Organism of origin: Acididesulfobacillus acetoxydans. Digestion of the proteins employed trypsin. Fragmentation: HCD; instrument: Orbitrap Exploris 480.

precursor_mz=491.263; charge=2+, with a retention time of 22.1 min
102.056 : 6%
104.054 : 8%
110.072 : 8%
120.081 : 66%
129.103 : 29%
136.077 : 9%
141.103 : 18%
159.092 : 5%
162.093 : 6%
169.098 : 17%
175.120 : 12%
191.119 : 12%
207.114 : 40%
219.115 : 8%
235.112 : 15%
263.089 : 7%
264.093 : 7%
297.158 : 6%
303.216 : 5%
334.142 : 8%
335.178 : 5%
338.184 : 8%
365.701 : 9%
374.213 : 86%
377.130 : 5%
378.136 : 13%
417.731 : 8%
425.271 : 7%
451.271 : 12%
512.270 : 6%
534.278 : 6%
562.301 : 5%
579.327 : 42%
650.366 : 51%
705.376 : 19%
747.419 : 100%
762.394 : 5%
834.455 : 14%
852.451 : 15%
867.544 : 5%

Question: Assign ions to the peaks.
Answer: 120.081 = imm F, 136.077 = imm Y, 141.103 = internal PA-28, 169.098 = internal PA, 175.120 = y1, 207.114 = a2, 235.112 = b2, 297.158 = internal PAQ, 338.184 = y2, 365.701 = y6-17^2, 374.213 = y6^2, 417.731 = y7^2, 451.271 = y3, 562.301 = y4-17, 579.327 = y4, 650.366 = y5, 747.419 = y6, 834.455 = y7

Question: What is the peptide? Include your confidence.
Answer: FSPAQLYR
Conf.: very strong

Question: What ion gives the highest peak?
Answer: That's y6 at m/z 747.419, in other words the last 6 residues (PAQLYR), charge 1+.

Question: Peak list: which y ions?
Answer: y1, y2, y3, y4, y5, y6 and y7.

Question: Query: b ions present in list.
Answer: b2.

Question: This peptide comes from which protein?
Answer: Glutamate synthase large subunit-like protein (DEACI_3486, A0A8S0Y4J8), residues 99 to 106.